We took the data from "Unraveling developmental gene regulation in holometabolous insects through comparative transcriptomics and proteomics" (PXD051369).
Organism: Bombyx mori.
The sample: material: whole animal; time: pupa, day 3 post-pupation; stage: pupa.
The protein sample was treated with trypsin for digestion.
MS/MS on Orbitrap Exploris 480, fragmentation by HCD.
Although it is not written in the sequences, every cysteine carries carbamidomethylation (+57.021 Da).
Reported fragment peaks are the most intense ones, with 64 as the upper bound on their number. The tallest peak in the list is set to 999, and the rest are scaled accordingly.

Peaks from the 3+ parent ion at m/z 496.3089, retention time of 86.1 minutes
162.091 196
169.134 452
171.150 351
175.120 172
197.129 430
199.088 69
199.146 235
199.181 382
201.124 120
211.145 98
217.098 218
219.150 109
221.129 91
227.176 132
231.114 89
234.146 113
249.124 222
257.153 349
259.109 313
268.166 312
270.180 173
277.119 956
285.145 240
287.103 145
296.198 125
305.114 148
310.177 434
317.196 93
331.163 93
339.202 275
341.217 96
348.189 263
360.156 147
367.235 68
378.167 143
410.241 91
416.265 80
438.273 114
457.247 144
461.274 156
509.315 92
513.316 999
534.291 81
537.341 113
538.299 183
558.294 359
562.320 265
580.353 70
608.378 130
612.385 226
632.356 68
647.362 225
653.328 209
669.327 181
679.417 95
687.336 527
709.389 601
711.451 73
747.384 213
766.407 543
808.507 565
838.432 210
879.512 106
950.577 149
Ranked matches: {"VVAAPVAAPVVPVAAR": "99%"}
PTMs: none; Molecular formula: C69H119N19O17; Monoisotopic mass: 1485.9031 Da; Error: +1.2 ppm; Matched intensity: 30%; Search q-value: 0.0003; From protein: Putative cuticle protein (BmorCPR70, C0H6R2); Taxon: Bombyx mori; Order not fixed by the main ion series: none
Fragment ions: {"171.15": "a2", "175.12": "y1", "199.15": "b2", "268.17": "internal APV", "270.18": "b3", "296.20": "internal PVV", "317.20": "y3", "339.20": "internal VAAP", "341.22": "b4", "367.24": "internal APVV", "416.27": "y4", "438.27": "b5", "513.32": "y5", "537.34": "b6", "608.38": "b7", "612.39": "y6", "679.42": "b8", "711.45": "y7", "808.51": "y8", "950.58": "y10"}